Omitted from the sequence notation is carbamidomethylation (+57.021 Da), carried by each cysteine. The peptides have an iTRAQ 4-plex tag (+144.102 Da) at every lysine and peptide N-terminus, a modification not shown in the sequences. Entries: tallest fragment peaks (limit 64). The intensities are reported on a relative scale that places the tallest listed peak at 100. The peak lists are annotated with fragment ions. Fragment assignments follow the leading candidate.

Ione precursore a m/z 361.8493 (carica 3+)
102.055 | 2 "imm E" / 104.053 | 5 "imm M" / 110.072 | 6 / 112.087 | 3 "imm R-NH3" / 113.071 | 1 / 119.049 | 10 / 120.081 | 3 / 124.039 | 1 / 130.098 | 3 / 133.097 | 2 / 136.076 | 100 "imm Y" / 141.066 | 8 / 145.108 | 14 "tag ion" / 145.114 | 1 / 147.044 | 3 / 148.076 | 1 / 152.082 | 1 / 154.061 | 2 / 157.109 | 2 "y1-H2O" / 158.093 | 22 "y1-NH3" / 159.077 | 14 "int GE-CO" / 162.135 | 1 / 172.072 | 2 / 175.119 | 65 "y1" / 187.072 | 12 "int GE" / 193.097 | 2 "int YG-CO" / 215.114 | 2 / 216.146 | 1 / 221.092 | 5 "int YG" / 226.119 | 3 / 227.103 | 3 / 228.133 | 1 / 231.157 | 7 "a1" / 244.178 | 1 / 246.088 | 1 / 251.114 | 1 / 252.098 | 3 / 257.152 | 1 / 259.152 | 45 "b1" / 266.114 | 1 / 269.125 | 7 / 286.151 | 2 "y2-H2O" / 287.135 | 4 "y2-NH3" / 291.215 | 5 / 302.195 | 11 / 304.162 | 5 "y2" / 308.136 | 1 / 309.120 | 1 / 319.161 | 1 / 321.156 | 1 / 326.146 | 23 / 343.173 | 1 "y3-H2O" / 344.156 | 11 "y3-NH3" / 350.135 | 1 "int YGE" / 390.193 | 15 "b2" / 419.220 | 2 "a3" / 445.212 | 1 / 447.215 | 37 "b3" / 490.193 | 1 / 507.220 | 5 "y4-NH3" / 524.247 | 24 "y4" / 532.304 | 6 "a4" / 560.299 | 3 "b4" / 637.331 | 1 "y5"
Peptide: NMGLYGER
Reliability: 99%
Mods: only the fixed ones
Matched intensity: 78%
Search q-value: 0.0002
Organism: Mus musculus
Measured neutral mass: 1082.526 Da
Order taken from the database: Y5-G6

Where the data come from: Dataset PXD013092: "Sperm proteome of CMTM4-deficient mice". Sample organism: Mus musculus. The proteins underwent trypsin digestion. The instrument in this experiment was Q Exactive.